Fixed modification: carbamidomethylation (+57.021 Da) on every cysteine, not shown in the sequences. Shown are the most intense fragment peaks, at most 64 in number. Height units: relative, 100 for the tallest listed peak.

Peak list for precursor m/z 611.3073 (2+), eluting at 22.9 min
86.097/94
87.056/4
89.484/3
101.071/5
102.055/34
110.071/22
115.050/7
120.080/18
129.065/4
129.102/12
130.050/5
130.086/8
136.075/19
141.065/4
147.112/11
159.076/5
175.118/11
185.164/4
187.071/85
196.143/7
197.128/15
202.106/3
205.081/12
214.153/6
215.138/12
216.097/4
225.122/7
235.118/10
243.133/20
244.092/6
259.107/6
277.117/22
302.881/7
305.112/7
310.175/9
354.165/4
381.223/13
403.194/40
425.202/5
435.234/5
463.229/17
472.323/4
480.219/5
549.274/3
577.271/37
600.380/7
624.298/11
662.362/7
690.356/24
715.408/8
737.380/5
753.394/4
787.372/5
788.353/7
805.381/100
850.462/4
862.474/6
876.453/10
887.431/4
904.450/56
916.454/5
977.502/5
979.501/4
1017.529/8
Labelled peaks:
ion	m/z
y2 +EG	205.081
b4	463.229
b5 +N	577.271
b6 +I	690.356
b7 +D	805.381
b8 +V	904.450
b9 +L	1017.529
y2-H2O	187.071
b7-H2O	787.372
b7-NH3	788.353
b8-NH3	887.431
a5	549.274
a6	662.362
a8	876.453
imm L/I	86.097
imm N	87.056
imm E	102.055
imm Y	136.075
Best match: LGEYNIDVLEG
Confidence: 0.90
Mods: none; Monoisotopic mass: 1220.5925 Da; Explained intensity: 57%; Backbone bonds with an ion: 6 of 10; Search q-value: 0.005

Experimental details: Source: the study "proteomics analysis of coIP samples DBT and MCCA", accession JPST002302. Sample origin: Mus musculus. Enzymatic digestion was performed using trypsin. Spectra were acquired by HCD fragmentation; the instrument was Q Exactive.